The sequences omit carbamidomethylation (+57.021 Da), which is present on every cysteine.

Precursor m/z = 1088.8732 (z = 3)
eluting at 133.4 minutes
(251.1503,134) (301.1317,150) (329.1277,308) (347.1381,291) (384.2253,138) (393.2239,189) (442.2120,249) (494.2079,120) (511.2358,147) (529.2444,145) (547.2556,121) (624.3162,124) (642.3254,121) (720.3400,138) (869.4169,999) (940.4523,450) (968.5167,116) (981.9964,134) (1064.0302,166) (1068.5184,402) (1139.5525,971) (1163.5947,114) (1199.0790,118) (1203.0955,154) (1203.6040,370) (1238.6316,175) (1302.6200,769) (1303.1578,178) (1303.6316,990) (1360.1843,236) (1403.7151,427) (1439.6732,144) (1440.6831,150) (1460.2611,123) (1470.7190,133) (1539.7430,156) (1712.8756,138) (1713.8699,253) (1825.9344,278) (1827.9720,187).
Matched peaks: 251.1503 (int LH) | 301.1317 (int HY) | 329.1277 (b4-H2O) | 347.1381 (b4) | 393.2239 (y3) | 442.2120 (b5-H2O) | 529.2444 (b6-H2O) | 547.2556 (b6) | 642.3254 (b7-H2O) | 720.3400 (y12++) | 869.4169 (y7) | 940.4523 (y8) | 981.9964 (b18++) | 1068.5184 (y9) | 1139.5525 (y10) | 1203.0955 (y20++) | 1203.6040 (y20++ 13C) | 1238.6316 (y21++) | 1302.6200 (y11) | 1303.1578 (y22++) | 1303.6316 (y11 13C) | 1439.6732 (y12) | 1440.6831 (y12 13C) | 1470.7190 (b14) | 1712.8756 (b16) | 1713.8699 (b16 13C) | 1825.9344 (b17)
Sequence: GMGTLSIEAPLERDLELHYAQAPSYEAFR
Confidence: near certain
Modifications: none; Molecular formula: C145H222N38O46S; Theoretical neutral mass: 3263.5921 Da; Precursor mass error: +1.7 ppm; Intensity explained: 80%; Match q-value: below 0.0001; From protein: Uncharacterized protein (LtaPh_3315600, A0A640KQV2); Position in protein: 263-291; Protein's organism: Leishmania tarentolae; Precursor neutral mass: 3263.598 Da

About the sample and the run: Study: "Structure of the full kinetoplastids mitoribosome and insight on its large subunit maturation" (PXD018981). Species in the dataset: Leishmania tarentolae and Trypanosoma cruzi cruzi. The peptides come from proteins digested with trypsin. Instrument: Q Exactive.